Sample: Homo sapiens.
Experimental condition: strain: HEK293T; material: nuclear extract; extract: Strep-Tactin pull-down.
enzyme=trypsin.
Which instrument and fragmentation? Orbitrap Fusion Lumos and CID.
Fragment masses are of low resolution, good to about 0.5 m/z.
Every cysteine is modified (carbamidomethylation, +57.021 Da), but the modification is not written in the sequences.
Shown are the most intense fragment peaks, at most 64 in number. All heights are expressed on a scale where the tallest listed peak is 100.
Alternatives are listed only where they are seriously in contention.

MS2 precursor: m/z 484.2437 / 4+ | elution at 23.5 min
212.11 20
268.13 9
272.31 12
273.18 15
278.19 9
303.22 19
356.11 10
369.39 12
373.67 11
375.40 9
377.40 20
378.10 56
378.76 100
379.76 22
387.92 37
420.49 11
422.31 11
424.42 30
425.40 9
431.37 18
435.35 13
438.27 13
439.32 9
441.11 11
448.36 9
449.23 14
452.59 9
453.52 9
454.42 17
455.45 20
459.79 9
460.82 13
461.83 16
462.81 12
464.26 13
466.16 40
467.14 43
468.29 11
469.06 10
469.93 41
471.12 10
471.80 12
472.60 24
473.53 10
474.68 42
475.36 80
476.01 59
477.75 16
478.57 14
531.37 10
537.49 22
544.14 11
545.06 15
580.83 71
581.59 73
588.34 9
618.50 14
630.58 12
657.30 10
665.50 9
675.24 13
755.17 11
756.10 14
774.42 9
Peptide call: CRPSSSVSLLCRPVCR
Confidence: 60%
Precursor neutral mass: 1932.946 Da
Peak identities: {"580.83": "y9^2", "387.92": "b7^2 or y9^3", "424.42": "y6^2", "537.49": "y8^2", "431.37": "b8^2", "675.24": "b6", "630.58": "y10^2", "657.30": "b6-18", "531.37": "y4", "774.42": "b7", "588.34": "b5"}